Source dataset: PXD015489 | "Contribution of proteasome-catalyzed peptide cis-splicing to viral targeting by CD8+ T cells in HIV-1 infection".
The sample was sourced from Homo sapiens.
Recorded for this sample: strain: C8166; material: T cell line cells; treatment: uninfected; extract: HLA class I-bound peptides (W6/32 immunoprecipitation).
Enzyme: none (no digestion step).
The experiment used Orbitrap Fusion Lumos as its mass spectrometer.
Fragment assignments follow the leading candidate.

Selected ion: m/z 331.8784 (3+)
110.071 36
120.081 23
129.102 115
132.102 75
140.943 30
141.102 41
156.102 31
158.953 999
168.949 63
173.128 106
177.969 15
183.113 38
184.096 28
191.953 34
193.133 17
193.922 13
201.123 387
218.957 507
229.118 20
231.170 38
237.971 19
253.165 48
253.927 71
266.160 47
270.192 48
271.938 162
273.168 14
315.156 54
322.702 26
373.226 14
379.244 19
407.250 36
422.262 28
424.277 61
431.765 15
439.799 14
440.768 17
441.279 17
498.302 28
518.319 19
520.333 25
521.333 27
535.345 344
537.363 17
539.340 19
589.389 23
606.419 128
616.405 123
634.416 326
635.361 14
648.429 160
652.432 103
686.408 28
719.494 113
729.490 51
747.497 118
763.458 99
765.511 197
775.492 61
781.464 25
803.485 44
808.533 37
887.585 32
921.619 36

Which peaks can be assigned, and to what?
110.071 → H immonium
132.102 → y1
201.123 → a2
229.118 → b2
231.170 → y2
373.226 → b6-H2O(2+)
431.765 → b7(2+)
439.799 → y7(2+)
498.302 → b4
635.361 → b5
763.458 → b6
765.511 → y6

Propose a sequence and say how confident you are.
DLLRHKVL
Match probability: 99%

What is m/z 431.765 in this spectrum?
Ion b7(2+) is the peak at m/z 431.765: the first 7 residues (DLLRHKV), charge 2+.

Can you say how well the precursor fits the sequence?
We calculate m/z 331.8783, so the error is +0.3 ppm.

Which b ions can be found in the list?
b2, b4, b5, b6 and b7.

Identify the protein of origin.
Phospholipase D2 (PLD2, O14939), residues 113 to 120.